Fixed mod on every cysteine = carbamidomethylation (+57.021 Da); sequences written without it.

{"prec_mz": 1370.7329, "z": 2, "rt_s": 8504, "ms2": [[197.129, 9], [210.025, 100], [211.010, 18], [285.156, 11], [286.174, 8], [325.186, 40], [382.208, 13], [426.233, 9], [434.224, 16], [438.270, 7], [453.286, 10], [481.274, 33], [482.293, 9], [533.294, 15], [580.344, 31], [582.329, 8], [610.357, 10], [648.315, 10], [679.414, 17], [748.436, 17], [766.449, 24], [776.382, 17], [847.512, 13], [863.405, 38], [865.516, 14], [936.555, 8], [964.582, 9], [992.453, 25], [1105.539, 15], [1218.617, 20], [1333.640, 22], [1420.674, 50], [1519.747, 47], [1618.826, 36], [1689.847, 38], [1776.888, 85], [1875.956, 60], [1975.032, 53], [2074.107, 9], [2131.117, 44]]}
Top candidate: LATPVQGVVVSAVVSDLLESGADVSEAK (secure, 99%)
Theoretical neutral mass: 2739.4542 Da; Backbone bonds with an ion: 20 of 27; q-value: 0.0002; Order not shown by the fragments: L1-T3, P4-V5, G21-A22, S25-K28
What each peak is: internal PV 197.129, internal VQG 285.156, b3 286.174, internal PVQ 325.186, internal PVQG 382.208, internal TPVQ 426.233, y4 434.224, internal PVQGV 481.274, b5 482.293, y5 533.294, internal PVQGVV 580.344, b6 610.357, y6 648.315, b8-H2O 748.436, b8 766.449, y8 776.382, b9-H2O 847.512, y9 863.405, b9 865.516, b10 964.582, y10 992.453, y11 1105.539, y12 1218.617, y13 1333.640, y14 1420.674, y15 1519.747, y16 1618.826, y17 1689.847, y18 1776.888, y19 1875.956, y20 1975.032, y21 2074.107, y22 2131.117

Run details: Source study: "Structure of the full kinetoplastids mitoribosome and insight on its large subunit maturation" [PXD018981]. Species listed for the study: Leishmania tarentolae and Trypanosoma cruzi cruzi. Proteolytic enzyme: trypsin. Instrument | Q Exactive.